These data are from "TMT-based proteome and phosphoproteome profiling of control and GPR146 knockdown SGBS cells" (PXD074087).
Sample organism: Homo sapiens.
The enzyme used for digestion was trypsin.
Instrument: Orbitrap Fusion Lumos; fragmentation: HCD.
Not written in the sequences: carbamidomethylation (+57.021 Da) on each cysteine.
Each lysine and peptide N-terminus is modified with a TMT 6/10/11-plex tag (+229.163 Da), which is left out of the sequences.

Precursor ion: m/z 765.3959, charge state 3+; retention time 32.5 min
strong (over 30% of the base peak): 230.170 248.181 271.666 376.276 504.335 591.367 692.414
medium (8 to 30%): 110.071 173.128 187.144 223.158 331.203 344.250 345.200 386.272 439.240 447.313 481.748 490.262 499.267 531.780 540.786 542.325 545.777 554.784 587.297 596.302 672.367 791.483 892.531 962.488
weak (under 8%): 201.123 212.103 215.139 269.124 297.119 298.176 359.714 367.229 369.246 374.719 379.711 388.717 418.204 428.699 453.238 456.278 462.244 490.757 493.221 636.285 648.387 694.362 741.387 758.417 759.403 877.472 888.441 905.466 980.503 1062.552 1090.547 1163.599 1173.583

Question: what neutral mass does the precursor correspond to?
Applying (m/z − 1.00728) × 3 yields 2293.166 Da.

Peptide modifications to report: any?
Yes, the peptide carries phosphorylation on S3.

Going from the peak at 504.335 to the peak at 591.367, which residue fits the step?
The gap equals 87.032 and corresponds to serine (S), which has a residue mass of 87.032.

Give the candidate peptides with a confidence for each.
{"RSS[+79.9663]FSEGQTLTVTSGAK": 0.90, "RS[+79.9663]SFSEGQTLTVTSGAK": 0.10}

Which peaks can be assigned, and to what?
* 173.128 = int(TV-CO)
* 187.144 = int(TL-CO)
* 201.123 = int(TV)
* 215.139 = int(TL)
* 230.170 = tag ion
* 271.666 = b_3-H3PO4++
* 345.200 = b_4-H3PO4++
* 376.276 = y_1
* 386.272 = b_1
* 388.717 = b_5-H3PO4++
* 428.699 = b_5-H2O++
* 447.313 = y_2
* 453.238 = b_6-H3PO4++
* 456.278 = b_2-NH3
* 481.748 = b_7-H3PO4++
* 493.221 = b_6-H2O++
* 504.335 = y_3
* 542.325 = b_3-H3PO4
* 545.777 = b_8-H3PO4++
* 591.367 = y_4
* 596.302 = b_9-H3PO4++
* 636.285 = b_9-H2O++
* 692.414 = y_5
* 791.483 = y_6
* 892.531 = y_7
* 905.466 = b_6-H3PO4
* 962.488 = b_7-H3PO4
* 1090.547 = b_8-H3PO4